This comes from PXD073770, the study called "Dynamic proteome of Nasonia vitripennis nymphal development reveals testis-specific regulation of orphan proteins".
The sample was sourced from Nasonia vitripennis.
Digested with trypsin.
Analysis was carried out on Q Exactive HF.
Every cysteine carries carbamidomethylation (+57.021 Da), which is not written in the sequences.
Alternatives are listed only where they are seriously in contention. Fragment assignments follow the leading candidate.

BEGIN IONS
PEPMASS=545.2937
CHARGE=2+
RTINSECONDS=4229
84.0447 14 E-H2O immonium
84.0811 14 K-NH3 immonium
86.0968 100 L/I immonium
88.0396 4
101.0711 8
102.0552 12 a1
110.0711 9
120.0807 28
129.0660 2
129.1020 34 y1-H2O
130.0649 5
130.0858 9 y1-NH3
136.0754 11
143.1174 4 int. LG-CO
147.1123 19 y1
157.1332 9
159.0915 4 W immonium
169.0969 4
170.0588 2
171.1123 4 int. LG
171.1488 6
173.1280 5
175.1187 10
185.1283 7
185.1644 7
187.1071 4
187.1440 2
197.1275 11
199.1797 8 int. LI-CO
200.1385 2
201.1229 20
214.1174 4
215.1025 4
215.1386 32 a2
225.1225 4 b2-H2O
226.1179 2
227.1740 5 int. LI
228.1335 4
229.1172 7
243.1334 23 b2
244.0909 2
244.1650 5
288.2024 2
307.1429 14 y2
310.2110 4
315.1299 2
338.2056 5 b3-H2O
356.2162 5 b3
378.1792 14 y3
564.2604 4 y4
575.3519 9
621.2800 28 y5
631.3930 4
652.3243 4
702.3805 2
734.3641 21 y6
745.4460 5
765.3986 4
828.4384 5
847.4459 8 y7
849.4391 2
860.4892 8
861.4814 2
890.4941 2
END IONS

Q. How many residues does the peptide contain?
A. Peptide length = 9 residues.

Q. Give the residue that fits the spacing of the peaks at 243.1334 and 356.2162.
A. The gap is 113.0828, which matches leucine or isoleucine (L/I), residue mass 113.0841.

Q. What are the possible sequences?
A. ELILGWACK
Confidence: 99%

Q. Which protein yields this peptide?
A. Aminopeptidase N (A0A7M7QIJ2), residues 2457 to 2465.

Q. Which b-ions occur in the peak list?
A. b2 and b3.

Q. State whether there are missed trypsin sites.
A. No, none.

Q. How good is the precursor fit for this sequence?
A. The computed m/z is 545.2917; the error is therefore +3.7 ppm.